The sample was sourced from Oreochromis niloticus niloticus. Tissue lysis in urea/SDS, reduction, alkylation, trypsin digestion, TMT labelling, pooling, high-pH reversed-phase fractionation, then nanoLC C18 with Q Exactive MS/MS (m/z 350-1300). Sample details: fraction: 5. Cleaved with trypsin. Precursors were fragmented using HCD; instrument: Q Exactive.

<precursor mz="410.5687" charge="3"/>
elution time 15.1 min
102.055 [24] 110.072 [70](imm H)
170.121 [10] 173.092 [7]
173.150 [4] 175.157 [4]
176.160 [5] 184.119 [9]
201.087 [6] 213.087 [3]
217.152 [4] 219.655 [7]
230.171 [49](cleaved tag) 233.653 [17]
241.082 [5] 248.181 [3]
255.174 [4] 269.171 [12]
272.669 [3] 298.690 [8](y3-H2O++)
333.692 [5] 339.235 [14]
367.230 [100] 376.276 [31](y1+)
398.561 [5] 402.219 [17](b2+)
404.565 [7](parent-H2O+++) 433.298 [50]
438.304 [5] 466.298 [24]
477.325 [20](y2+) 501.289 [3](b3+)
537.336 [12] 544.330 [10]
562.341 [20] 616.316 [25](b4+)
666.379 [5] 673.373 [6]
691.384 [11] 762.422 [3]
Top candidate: (tmt)-GDVDHTK(tmt) 0.99
Mods: a TMT 6/10/11-plex tag on the N-terminus and a TMT 6/10/11-plex tag on K7 | Molecular formula: C47[13C]8H90N12[15N]2O17 | Error: +2.0 ppm | Matched intensity: 37% | Source protein: Hydroxysteroid (11-beta) dehydrogenase 1-like a (LOC100703009, A0A669BPX0) | Residues: 132-138 | Protein's organism: Oreochromis niloticus | Measured neutral mass: 1228.684 Da